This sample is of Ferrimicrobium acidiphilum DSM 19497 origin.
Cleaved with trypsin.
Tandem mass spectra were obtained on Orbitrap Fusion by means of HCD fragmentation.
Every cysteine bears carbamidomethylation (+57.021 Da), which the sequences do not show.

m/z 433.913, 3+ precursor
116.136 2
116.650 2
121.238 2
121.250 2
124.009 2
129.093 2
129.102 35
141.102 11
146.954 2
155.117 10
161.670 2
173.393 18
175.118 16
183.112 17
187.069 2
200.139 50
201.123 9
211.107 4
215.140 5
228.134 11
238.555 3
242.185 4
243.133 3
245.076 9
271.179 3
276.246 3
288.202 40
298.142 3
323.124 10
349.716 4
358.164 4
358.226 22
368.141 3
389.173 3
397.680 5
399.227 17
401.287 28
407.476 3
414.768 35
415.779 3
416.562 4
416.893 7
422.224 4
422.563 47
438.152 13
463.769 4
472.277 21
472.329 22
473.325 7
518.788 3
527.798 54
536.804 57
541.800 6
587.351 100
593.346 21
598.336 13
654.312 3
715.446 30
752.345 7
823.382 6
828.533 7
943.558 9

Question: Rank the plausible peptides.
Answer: NLEDLKDAIIR [confident]

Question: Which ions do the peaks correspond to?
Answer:
y1	175.118
a2	200.139
b2-17	211.107
internal-LE-28	215.140
b2	228.134
internal-LK	242.185
internal-LE	243.133
internal-ED	245.076
y2-17	271.179
y2	288.202
y6-17^2	349.716
internal-LED	358.164
y6^2	358.226
y3	401.287
y7^2	414.768
y8-17^2	463.769
y8^2	472.277
y4	472.329
y9-18^2	527.798
y9^2	536.804
y5	587.351
y10^2	593.346
y6	715.446
y7	828.533
y8	943.558

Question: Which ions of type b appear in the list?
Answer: b2.